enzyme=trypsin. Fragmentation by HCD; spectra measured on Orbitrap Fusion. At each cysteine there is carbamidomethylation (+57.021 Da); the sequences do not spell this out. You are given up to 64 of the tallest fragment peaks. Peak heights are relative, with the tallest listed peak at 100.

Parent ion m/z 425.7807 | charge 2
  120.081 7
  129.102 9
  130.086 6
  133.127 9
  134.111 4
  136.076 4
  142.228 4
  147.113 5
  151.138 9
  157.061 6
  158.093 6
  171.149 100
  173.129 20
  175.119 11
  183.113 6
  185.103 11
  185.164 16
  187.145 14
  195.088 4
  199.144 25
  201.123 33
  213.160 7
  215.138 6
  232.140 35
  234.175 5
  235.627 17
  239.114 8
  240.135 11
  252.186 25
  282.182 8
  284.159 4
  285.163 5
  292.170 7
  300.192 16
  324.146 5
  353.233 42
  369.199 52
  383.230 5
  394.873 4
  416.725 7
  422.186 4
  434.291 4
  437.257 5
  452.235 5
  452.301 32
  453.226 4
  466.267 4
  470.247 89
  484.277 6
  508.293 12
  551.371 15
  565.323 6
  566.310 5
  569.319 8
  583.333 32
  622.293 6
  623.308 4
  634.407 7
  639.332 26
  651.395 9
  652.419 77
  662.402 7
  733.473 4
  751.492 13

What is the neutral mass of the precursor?
849.547 Da, i.e. (m/z − 1.00728) × 2.

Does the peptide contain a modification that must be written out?
Yes. Present: a SILAC label on K8.

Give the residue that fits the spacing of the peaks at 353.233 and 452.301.
The residue matching the gap of 99.068 is valine (V), residue mass 99.068.

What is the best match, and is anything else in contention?
* VVTVVTTK[Label:2H(4)] [99%]

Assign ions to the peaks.
- y1-H2O, 133.13
- y1-NH3, 134.11
- y1, 151.14
- a2, 171.15
- internal-VT-CO, 173.13
- internal-VT-H2O, 183.11
- b2, 199.14
- internal-VT, 201.12
- y2-H2O, 234.18
- y2, 252.19
- b3-H2O, 282.18
- b3, 300.19
- y3, 353.23
- y4-H2O, 434.29
- y4, 452.30
- y5, 551.37
- y6-H2O, 634.41
- y6, 652.42
- y7-H2O, 733.47
- y7, 751.49

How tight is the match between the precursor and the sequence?
By calculation the m/z is 425.7809, which means an error of -0.6 ppm.

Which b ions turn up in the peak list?
b2 and b3.